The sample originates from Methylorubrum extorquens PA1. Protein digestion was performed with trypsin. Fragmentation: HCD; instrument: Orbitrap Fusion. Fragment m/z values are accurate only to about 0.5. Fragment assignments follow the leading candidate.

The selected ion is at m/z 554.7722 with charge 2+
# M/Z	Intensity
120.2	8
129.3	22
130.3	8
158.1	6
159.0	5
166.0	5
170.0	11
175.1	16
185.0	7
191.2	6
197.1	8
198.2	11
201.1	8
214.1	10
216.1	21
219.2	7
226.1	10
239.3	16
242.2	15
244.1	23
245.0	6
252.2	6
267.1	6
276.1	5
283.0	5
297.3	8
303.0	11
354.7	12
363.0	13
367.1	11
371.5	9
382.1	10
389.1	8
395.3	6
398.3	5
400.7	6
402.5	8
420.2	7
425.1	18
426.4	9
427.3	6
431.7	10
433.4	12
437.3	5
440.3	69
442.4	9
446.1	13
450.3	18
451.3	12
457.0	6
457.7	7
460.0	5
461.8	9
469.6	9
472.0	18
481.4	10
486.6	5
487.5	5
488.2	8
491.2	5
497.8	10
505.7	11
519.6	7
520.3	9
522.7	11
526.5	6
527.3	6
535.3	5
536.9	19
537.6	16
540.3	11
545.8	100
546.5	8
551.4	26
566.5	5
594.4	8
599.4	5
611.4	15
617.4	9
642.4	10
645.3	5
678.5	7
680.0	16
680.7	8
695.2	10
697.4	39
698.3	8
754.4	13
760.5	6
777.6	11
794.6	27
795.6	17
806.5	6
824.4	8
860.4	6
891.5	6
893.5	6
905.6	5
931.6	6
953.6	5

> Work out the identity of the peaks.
[(175.1, "y1"), (303.0, "y2"), (450.3, "y3"), (551.4, "y4"), (794.6, "y6"), (893.5, "y7"), (216.1, "b2"), (806.5, "b7"), (158.1, "y1-NH3"), (198.2, "b2-H2O"), (540.3, "b5-H2O"), (642.4, "b6-NH3"), (545.8, "p-H2O²⁺"), (120.2, "F immonium"), (795.6, "y6 M+1")]

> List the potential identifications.
QSVNETFQR (confidence 0.99)

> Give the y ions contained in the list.
y1, y2, y3, y4, y6 and y7.

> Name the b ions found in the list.
b2 and b7.

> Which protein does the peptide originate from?
BLUF domain-containing protein (BK022_16095, A0A1S1P3U3), residues 66 to 74.